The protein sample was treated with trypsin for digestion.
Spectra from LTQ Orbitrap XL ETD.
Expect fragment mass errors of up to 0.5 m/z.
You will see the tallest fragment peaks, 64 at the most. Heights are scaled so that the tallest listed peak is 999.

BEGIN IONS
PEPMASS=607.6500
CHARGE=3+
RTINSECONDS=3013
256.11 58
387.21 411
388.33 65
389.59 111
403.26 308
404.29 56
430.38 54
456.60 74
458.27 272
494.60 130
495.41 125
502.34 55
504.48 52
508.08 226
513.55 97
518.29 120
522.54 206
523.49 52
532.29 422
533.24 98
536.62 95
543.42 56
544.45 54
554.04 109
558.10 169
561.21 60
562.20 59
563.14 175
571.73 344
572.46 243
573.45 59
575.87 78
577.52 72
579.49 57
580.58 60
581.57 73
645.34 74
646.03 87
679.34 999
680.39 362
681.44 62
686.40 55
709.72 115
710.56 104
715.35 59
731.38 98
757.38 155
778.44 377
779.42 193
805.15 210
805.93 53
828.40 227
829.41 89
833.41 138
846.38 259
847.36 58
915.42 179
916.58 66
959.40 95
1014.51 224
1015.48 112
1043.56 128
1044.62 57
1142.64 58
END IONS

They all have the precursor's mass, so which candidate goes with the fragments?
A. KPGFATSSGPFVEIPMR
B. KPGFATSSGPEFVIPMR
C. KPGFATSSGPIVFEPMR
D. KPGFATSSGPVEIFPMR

(C)

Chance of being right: 0.99
Fragment assignments: 403.26 = y3 | 404.29 = y3 isotope | 430.38 = b4 | 494.60 = y8(2+) | 522.54 = b11(2+) | 532.29 = y4 | 533.24 = y4 isotope | 571.73 = b12(2+) | 645.34 = b13(2+) | 679.34 = y5 | 680.39 = y5 isotope | 709.72 = b14(2+) | 778.44 = y6 | 779.42 = y6 isotope | 833.41 = b9 | 1043.56 = b11 | 1044.62 = b11 isotope | 1142.64 = b12